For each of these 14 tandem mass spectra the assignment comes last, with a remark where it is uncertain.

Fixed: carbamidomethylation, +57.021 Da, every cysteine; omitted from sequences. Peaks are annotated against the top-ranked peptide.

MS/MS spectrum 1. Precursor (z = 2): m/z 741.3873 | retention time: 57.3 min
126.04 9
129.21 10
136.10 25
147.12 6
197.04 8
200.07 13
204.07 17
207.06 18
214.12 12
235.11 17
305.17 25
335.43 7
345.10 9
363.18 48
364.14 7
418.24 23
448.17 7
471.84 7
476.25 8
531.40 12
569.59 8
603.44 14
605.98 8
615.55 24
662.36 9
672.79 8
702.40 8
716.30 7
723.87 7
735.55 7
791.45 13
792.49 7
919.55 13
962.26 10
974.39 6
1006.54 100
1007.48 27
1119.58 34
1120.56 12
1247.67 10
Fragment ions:
- y1, 147.12
- y2, 204.07
- y3, 305.17
- y4, 418.24
- y5, 531.40
- y6, 662.36
- y7, 791.45
- y8, 919.55
- y9, 1006.54
- y10, 1119.58
- y11, 1247.67
- b2, 235.11
- b3, 363.18
- b4, 476.25
- y11-18^2, 615.55
- b3-18, 345.10
- a2, 207.06
- a4, 448.17
- b3 isotope, 364.14
- y9 isotope, 1007.48
- y10 isotope, 1120.56
Top hit: YAQISQEMLLTGK (99%)
Elemental formula: C65H108N16O21S; Theoretical neutral mass: 1480.7596 Da; Bond coverage: 11 of 12

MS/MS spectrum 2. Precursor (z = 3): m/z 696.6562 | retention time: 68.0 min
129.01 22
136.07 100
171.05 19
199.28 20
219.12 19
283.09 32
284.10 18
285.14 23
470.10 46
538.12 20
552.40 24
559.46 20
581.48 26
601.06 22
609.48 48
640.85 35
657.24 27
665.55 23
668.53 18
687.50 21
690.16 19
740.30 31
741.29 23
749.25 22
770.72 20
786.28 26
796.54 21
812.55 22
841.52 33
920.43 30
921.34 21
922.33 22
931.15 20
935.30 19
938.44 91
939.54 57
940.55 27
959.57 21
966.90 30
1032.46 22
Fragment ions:
- y4, 538.12
- y5, 609.48
- y6, 740.30
- y7, 841.52
- y8, 938.44
- y8^2, 470.10
- a2, 283.09
- Y immonium, 136.07
- y8 isotope, 939.54
Top hit: YFVNTTFNYPTMAEAYR (90%)
Elemental formula: C97H134N22O28S; Theoretical neutral mass: 2086.9459 Da; Bond coverage: 5 of 16

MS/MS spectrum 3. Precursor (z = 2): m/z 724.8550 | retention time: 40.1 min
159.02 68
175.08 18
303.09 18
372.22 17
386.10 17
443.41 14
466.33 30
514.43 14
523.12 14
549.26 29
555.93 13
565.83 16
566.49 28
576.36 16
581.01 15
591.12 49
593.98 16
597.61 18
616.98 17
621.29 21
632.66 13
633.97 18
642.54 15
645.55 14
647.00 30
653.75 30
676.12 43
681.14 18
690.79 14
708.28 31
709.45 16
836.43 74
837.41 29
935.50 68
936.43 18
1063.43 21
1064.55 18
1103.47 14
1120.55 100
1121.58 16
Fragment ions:
- y1, 175.08
- y2, 303.09
- y3, 466.33
- y5, 708.28
- y6, 836.43
- y7, 935.50
- y8, 1063.43
- y9, 1120.55
- y10^2, 653.75
- b4, 386.10
- b5, 514.43
- y4-18, 576.36
- y9-17, 1103.47
- W immonium, 159.02
- y5 isotope, 709.45
- y7 isotope, 936.43
- y8 isotope, 1064.55
- y9 isotope, 1121.58
Top hit: AAWGQVQNQYQR (99%)
Elemental formula: C63H93N21O19; Theoretical neutral mass: 1447.6957 Da; Bond coverage: 9 of 11

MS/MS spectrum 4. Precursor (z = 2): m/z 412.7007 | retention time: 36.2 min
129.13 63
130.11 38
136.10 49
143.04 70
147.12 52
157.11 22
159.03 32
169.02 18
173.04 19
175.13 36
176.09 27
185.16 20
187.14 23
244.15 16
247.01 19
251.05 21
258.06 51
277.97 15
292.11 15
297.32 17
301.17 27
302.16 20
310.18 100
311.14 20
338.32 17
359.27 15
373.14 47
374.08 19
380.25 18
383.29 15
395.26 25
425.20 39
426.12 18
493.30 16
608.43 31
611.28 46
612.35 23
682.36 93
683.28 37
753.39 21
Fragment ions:
- y1, 147.12
- y2, 310.18
- y3, 425.20
- y4, 611.28
- y5, 682.36
- y6, 753.39
- b2, 143.04
- y1-18, 129.13
- y2-18, 292.11
- Y immonium, 136.10
- W immonium, 159.03
- y4 isotope, 612.35
- y5 isotope, 683.28
Top hit: AAAWDYK (99%)
Elemental formula: C39H53N9O11; Theoretical neutral mass: 823.3865 Da; Bond coverage: 6 of 6

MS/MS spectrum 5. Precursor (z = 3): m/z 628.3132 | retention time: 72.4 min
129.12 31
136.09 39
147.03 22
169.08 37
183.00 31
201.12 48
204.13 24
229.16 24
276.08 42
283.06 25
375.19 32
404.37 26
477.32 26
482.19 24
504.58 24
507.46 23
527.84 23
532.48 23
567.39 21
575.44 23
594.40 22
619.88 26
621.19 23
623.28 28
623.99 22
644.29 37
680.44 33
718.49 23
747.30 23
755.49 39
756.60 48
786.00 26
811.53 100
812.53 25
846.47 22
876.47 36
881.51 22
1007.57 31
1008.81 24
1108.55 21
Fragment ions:
- y1, 147.03
- y2, 204.13
- y4, 404.37
- y5, 567.39
- y6, 680.44
- y7, 811.53
- y9, 1007.57
- y9^2, 504.58
- b2, 229.16
- b8, 876.47
- y1-18, 129.12
- b5-18, 482.19
- b10-18^2, 527.84
- a2, 201.12
- Y immonium, 136.09
- y7 isotope, 812.53
Top hit: EVAAEFDNPVMLYSIGK (99%)
Elemental formula: C85H131N19O27S; Theoretical neutral mass: 1881.9183 Da; Bond coverage: 8 of 16

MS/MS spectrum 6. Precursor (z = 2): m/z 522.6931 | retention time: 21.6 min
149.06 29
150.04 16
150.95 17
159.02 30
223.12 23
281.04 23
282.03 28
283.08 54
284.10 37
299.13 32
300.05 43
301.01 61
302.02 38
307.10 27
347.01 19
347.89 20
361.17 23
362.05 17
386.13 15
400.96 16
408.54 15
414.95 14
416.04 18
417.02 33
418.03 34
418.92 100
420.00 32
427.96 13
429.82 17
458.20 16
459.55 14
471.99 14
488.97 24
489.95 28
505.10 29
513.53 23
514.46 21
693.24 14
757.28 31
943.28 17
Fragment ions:
- y2, 307.10
- y6, 757.28
- y8, 943.28
- b2, 159.02
- b5-18, 458.20
- precursor-18^2, 513.53
Top hit: TGEGMM[+15.9949]DCK (60%) or TGEGM[+15.9949]MDCK (25%)
The doubt is over which residue is modified.

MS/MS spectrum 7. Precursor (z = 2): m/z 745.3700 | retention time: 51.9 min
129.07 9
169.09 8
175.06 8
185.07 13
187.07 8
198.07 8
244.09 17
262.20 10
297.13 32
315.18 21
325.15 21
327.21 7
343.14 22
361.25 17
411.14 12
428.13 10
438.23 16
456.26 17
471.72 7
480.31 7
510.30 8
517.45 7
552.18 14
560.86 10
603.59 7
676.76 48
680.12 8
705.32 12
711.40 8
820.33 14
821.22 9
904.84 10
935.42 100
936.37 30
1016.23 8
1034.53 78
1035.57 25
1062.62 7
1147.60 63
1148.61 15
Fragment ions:
- y1, 175.06
- y2, 262.20
- y3, 361.25
- y6, 705.32
- y7, 820.33
- y8, 935.42
- y9, 1034.53
- y10, 1147.60
- b2, 187.07
- b3, 244.09
- b4, 343.14
- b5, 456.26
- b2-18, 169.09
- b4-18, 325.15
- b5-18, 438.23
- a4, 315.18
- y7 isotope, 821.22
- y8 isotope, 936.37
- y9 isotope, 1035.57
- y10 isotope, 1148.61
Top hit: EGGVLVDDCAIVSR (99%)
Elemental formula: C61H104N18O23S; Theoretical neutral mass: 1488.7242 Da; Bond coverage: 10 of 13

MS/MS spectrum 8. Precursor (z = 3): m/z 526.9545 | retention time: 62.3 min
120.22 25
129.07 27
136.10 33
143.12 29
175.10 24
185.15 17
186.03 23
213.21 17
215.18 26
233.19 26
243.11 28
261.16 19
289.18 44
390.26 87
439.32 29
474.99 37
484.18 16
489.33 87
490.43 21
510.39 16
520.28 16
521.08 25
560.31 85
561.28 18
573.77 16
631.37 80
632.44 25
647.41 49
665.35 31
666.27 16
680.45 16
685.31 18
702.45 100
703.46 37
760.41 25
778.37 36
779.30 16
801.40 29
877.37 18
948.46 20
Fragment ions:
- y1, 175.10
- y3, 289.18
- y4, 390.26
- y5, 489.33
- y6, 560.31
- y7, 631.37
- y8, 702.45
- y9, 801.40
- b2, 243.11
- b6, 665.35
- b7, 778.37
- b8, 877.37
- b8^2, 439.32
- b9, 948.46
- b9^2, 474.99
- b10^2, 510.39
- b5-18, 484.18
- b6-18, 647.41
- b7-18, 760.41
- a2 or y2-17, 215.18
- precursor-18^3, 521.08
- Y immonium, 136.10
- y5 isotope, 490.43
- y6 isotope, 561.28
- y7 isotope, 632.44
- b6 isotope, 666.27
- y8 isotope, 703.46
- b7 isotope, 779.30
Top hit: IETGTYLVAAAVTGGR (99%)
Elemental formula: C69H115N19O23; Theoretical neutral mass: 1577.8413 Da; Bond coverage: 10 of 15

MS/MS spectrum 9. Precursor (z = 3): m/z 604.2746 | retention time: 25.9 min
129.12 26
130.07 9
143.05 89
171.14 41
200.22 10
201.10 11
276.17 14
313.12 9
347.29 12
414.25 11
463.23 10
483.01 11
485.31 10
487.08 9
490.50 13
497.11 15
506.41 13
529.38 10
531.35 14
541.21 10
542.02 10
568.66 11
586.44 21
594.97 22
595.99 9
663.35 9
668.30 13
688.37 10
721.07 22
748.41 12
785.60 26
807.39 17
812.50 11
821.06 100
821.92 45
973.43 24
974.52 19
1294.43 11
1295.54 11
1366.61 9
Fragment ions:
- y2, 276.17
- y3, 347.29
- y6, 688.37
- y9, 973.43
- y9^2, 487.08
- y12^2, 663.35
- y13^2, 721.07
- y14^2, 785.60
- y15^2, 821.06
- b2, 171.14
- a2, 143.05
Top hit: AVAEDSQHPSTPEDAKE (99%)
Elemental formula: C74H115N21O32; Theoretical neutral mass: 1809.8017 Da; Bond coverage: 8 of 16

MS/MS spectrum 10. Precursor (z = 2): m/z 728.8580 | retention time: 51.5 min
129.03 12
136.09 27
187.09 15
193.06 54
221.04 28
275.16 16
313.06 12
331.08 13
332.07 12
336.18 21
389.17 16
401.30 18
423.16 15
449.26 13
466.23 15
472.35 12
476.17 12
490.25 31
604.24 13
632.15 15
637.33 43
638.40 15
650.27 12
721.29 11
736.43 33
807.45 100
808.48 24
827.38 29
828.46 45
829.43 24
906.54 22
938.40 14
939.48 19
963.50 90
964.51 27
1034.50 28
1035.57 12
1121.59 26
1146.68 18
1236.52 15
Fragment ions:
- y3, 275.16
- y4, 389.17
- y5, 490.25
- y6, 637.33
- y7, 736.43
- y8, 807.45
- y9, 906.54
- y10, 963.50
- y11, 1034.50
- y12, 1121.59
- b2, 221.04
- b3, 336.18
- b4, 423.16
- b7, 650.27
- b8, 721.29
- y1-18, 129.03
- y2-17, 187.09
- b5-18, 476.17
- a2, 193.06
- a5, 466.23
- a10, 939.48
- y13 or b13-17, 1236.52
- Y immonium, 136.09
- y6 isotope, 638.40
- y8 isotope, 808.48
- y10 isotope, 964.51
- y11 isotope, 1035.57
Top hit: GYDSAGVAVFTNAGK (99%)
Elemental formula: C64H97N17O22; Theoretical neutral mass: 1455.6994 Da; Bond coverage: 11 of 14

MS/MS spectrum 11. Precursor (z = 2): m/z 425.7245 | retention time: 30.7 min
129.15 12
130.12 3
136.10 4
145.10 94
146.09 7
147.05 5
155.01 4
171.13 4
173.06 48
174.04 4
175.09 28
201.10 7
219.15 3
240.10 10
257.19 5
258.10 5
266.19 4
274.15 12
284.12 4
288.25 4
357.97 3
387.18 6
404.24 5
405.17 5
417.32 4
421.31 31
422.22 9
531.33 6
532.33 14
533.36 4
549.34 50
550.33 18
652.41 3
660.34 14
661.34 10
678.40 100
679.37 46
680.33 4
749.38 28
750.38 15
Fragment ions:
- y1, 175.09
- y3, 421.31
- y4, 549.34
- y5, 678.40
- y6, 749.38
- b2, 173.06
- y2-17, 257.19
- y3-17, 404.24
- y4-18, 531.33
- y4-17, 532.33
- y5-18, 660.34
- b2-18, 155.01
- b3-18, 284.12
- a2, 145.10
- y2 or a3, 274.15
- y3 isotope, 422.22
- y4-17 isotope, 533.36
- y4 isotope, 550.33
- y5 isotope, 679.37
- y6 isotope, 750.38
Top hit: TAEQFVR (99%)
Elemental formula: C37H59N11O12; Theoretical neutral mass: 849.4345 Da; Bond coverage: 5 of 6

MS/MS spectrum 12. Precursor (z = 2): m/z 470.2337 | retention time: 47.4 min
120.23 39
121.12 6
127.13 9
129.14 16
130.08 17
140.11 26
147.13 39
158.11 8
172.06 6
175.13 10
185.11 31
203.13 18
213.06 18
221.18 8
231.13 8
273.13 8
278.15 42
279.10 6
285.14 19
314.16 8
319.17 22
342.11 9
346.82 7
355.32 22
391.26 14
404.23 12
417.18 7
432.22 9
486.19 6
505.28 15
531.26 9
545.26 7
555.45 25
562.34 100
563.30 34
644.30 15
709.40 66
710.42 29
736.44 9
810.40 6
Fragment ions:
- y1, 147.13
- y2, 278.15
- y3, 391.26
- y4, 505.28
- y5, 562.34
- y6, 709.40
- y6^2, 355.32
- y7, 810.40
- b2, 231.13
- y1-18, 129.14
- y1-17, 130.08
- y5-17, 545.26
- b2-18, 213.06
- b4-18, 417.18
- b5-18, 531.26
- b6-18, 644.30
- a2, 203.13
- F immonium, 120.23
- y5 isotope, 563.30
- y6 isotope, 710.42
Top hit: ETFGNIMK (99%)
Elemental formula: C41H66N10O13S; Theoretical neutral mass: 938.4532 Da; Bond coverage: 7 of 7

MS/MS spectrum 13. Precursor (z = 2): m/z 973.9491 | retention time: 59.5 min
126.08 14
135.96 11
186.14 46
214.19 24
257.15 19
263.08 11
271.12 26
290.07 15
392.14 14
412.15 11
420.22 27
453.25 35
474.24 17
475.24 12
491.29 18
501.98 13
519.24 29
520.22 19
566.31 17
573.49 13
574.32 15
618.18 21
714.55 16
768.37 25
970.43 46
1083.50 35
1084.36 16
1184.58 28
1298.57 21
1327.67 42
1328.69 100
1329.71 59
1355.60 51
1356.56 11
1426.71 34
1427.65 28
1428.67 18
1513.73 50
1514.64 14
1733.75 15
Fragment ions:
- y2, 290.07
- y3, 453.25
- y4, 566.31
- y6, 768.37
- y8, 970.43
- y9, 1083.50
- y10, 1184.58
- y11, 1298.57
- y12, 1355.60
- y13, 1426.71
- y14, 1513.73
- y16, 1733.75
- b2, 214.19
- b3, 271.12
- b6-18, 574.32
- a2, 186.14
- Y immonium, 135.96
- y9 isotope, 1084.36
- y12 isotope, 1356.56
- y13 isotope, 1427.65
- y14 isotope, 1514.64
Top hit: NVGYSAGNTLSDMAIYDR (99%)
Elemental formula: C82H127N23O30S; Theoretical neutral mass: 1945.8840 Da; Bond coverage: 13 of 17

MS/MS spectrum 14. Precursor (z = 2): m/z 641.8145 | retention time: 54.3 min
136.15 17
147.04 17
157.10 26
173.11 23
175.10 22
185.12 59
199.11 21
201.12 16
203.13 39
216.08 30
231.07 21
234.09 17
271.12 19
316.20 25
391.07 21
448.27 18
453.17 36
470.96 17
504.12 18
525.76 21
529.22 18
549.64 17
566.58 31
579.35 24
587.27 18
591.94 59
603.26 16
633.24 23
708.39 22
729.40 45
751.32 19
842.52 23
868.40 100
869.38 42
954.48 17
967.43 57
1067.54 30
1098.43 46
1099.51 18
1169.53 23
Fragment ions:
- y1, 147.04
- y2, 234.09
- y4, 448.27
- y5, 579.35
- y6, 708.39
- y7, 868.40
- y8, 967.43
- y9, 1098.43
- y10, 1169.53
- b2, 185.12
- b3, 316.20
- a2, 157.10
- y7 isotope, 869.38
- y9 isotope, 1099.51
Top hit: LAMVCEMTISK (99%)
Elemental formula: C53H95N13O17S3; Theoretical neutral mass: 1281.6131 Da; Bond coverage: 9 of 10

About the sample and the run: Protein cleavage by trypsin. Spectra from Orbitrap Fusion, fragmentation method HCD. Fragments were measured at unit resolution, so match them within 0.5 m/z.